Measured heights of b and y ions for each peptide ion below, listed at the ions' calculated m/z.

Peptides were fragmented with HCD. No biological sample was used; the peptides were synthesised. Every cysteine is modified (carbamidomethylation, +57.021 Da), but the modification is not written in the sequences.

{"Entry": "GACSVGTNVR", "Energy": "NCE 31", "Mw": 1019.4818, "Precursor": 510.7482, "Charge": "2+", "mz_values": [129.066, 175.119, 274.187, 289.096, 376.129, 388.230, 446.719, 489.278, 546.299, 645.368, 732.400, 892.431], "intensity_values": [0.09, 0.06, 0.02, 0.14, 0.03, 0.05, 0.08, 0.10, 1.00, 0.39, 0.62, 0.11], "label": ["b2", "y1", "y2", "b3", "b4", "y3", "y8²⁺", "y4", "y5", "y6", "y7", "y8"]}

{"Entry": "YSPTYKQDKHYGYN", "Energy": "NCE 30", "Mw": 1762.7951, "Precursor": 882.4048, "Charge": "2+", "mz_values": [133.061, 251.103, 296.124, 353.146, 449.203, 516.209, 612.266, 624.804, 653.268, 658.307, 706.336, 708.831, 734.846, 740.361, 757.357, 781.363, 800.873, 816.378, 868.420, 896.390, 983.447, 1024.448, 1152.543, 1248.601, 1315.607, 1416.654], "intensity_values": [0.10, 0.13, 0.13, 0.03, 0.09, 0.19, 0.05, 0.09, 0.28, 0.09, 0.15, 0.09, 0.16, 0.05, 1.00, 0.22, 0.18, 0.13, 0.06, 0.08, 0.11, 0.14, 0.16, 0.05, 0.08, 0.06], "label": ["y1", "b2", "y2", "y3", "b4", "y4", "b5", "b10²⁺", "y5", "y10²⁺", "b11²⁺", "y11²⁺", "b12²⁺", "b6", "y12²⁺", "y6", "y13²⁺", "b13²⁺", "b7", "y7", "b8", "y8", "y9", "b10", "y10", "y11"]}

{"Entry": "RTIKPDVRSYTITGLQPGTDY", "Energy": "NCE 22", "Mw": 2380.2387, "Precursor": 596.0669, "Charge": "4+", "mz_values": [182.081, 297.108, 398.156, 439.914, 455.177, 477.609, 511.291, 530.298, 552.230, 567.993, 610.679, 643.030, 659.367, 662.037, 680.289, 695.720, 711.415, 715.909, 734.062, 766.433, 794.944, 851.486, 915.515], "intensity_values": [0.24, 0.26, 0.04, 0.02, 0.01, 0.05, 0.09, 0.27, 1.00, 0.30, 0.98, 0.01, 0.04, 0.04, 0.01, 0.05, 0.03, 0.14, 0.07, 0.08, 0.44, 0.32, 0.34], "label": ["y1", "y2", "y3", "b11³⁺", "y4", "b12³⁺", "b13³⁺", "b14³⁺", "y5", "b15³⁺", "b16³⁺", "b17³⁺", "b11²⁺", "b18³⁺", "y6", "b19³⁺", "b6", "b12²⁺", "b20³⁺", "b13²⁺", "b14²⁺", "b15²⁺", "b16²⁺"]}

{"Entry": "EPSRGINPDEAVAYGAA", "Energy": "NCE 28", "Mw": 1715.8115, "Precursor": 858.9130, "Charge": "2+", "mz_values": [161.092, 218.114, 314.135, 381.177, 452.214, 470.236, 483.736, 548.257, 551.282, 583.775, 622.320, 633.310, 640.341, 668.828, 750.360, 751.362, 754.384, 778.871, 814.389, 963.442, 966.464, 1077.485, 1095.506, 1166.544, 1247.590, 1265.612, 1336.649, 1499.713, 1556.734], "intensity_values": [0.12, 0.15, 0.02, 0.35, 0.22, 0.02, 0.04, 0.19, 0.04, 1.00, 0.11, 0.65, 0.12, 0.77, 0.19, 0.01, 0.31, 0.29, 0.12, 0.07, 0.14, 0.09, 0.13, 0.27, 0.12, 0.43, 0.49, 0.06, 0.02], "label": ["y2", "y3", "b3", "y4", "y5", "b4", "b9²⁺", "b10²⁺", "y6", "b11²⁺", "y7", "b12²⁺", "b6", "b13²⁺", "b14²⁺", "y8", "b7", "b15²⁺", "b16²⁺", "y10", "b9", "y11", "b10", "b11", "y13", "b12", "b13", "b14", "b15"]}

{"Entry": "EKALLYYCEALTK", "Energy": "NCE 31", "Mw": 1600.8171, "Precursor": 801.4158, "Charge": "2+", "mz_values": [147.113, 248.160, 258.145, 329.182, 361.245, 432.282, 442.266, 555.350, 561.324, 718.413, 721.355, 736.895, 881.477, 884.418, 1047.482, 1160.566, 1170.550, 1241.587, 1273.650, 1344.687, 1354.671], "intensity_values": [0.11, 0.23, 0.29, 0.50, 0.12, 0.18, 0.24, 0.11, 0.10, 0.05, 0.24, 0.07, 0.03, 0.60, 1.00, 0.64, 0.03, 0.05, 0.32, 0.38, 0.04], "label": ["y1", "y2", "b2", "b3", "y3", "y4", "b4", "b5", "y5", "b6", "y6", "y12²⁺", "b7", "y7", "y8", "y9", "b9", "b10", "y10", "y11", "b11"]}

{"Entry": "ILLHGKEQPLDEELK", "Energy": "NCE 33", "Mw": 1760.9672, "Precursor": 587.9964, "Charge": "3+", "mz_values": [147.113, 227.175, 260.197, 389.239, 422.227, 460.272, 477.318, 518.282, 565.340, 622.854, 633.309, 643.335, 662.435, 687.375, 711.865, 746.393, 751.896, 768.407, 824.949, 843.446, 919.536, 971.504, 1100.547, 1228.642, 1285.663], "intensity_values": [0.83, 0.88, 0.68, 0.11, 0.33, 0.05, 0.10, 0.28, 0.12, 0.10, 0.46, 0.33, 0.05, 0.12, 0.97, 0.30, 0.11, 0.49, 0.15, 1.00, 0.15, 0.04, 0.12, 0.07, 0.19], "label": ["y1", "b2", "y2", "y3", "y7²⁺", "b8²⁺", "b4", "y4", "b10²⁺", "b11²⁺", "y5", "y11²⁺", "b6", "b12²⁺", "y12²⁺", "y6", "b13²⁺", "y13²⁺", "y14²⁺", "y7", "b8", "y8", "y9", "y10", "y11"]}